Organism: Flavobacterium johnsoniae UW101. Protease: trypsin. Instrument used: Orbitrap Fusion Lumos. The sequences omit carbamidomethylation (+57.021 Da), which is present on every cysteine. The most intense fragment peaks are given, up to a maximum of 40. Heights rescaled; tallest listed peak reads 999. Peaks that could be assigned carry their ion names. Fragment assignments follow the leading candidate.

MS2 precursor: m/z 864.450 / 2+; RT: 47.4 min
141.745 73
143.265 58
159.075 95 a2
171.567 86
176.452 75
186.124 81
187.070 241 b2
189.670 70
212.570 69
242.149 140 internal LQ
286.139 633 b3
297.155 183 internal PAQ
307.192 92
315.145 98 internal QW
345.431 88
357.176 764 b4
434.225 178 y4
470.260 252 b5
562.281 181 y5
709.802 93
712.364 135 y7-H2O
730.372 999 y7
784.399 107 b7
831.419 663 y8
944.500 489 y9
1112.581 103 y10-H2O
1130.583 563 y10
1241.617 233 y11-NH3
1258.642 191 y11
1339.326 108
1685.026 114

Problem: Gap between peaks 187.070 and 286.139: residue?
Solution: It works out to 99.069, which fits valine (V) (residue mass 99.068).

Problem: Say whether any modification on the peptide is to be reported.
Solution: No modification to report.

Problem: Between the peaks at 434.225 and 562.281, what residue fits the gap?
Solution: The spacing comes out at 128.056. That corresponds to glutamine (Q), residue mass 128.059.

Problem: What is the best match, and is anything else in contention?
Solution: DAVALQWLTPAQTADK, firm, 99%